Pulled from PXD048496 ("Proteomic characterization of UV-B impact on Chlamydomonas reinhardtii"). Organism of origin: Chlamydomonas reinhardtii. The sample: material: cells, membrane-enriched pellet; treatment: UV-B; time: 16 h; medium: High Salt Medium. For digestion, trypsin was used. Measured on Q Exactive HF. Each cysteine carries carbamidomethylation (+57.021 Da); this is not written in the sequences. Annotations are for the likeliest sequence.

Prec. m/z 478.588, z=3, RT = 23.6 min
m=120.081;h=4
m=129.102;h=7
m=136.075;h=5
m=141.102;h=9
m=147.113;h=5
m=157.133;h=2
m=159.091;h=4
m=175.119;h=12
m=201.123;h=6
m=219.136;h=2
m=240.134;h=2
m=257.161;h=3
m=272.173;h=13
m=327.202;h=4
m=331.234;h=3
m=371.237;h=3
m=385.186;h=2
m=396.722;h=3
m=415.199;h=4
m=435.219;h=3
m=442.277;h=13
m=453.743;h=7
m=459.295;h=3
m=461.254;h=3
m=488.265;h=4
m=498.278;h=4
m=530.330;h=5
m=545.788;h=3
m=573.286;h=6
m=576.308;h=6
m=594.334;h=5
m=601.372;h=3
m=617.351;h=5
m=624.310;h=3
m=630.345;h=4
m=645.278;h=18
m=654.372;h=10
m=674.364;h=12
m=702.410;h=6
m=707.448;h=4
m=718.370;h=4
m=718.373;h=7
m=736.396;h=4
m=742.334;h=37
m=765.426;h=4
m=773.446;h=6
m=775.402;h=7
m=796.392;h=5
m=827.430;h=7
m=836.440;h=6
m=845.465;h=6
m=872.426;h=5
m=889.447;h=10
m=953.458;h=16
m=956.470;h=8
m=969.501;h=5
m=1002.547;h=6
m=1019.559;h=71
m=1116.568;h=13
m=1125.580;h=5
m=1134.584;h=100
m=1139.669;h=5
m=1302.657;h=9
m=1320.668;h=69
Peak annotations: y1 175.12; y7(2+) 396.72; y8(2+) 453.74; y9 1019.56; y10 1134.58; y11 1320.67; b3 415.20; y6-17 674.36; y7-17 775.40; y8-17 889.45; y9-17 1002.55; y10-18 1116.57; y11-18 1302.66; b5-18 624.31; a2 272.17; imm W 159.09
Proposed peptides:
1. LWDLNTGTTTRR | secure
Calculated monoisotopic mass: 1432.7423 Da; Matched intensity: 54%; Bonds covered: 6 of 11; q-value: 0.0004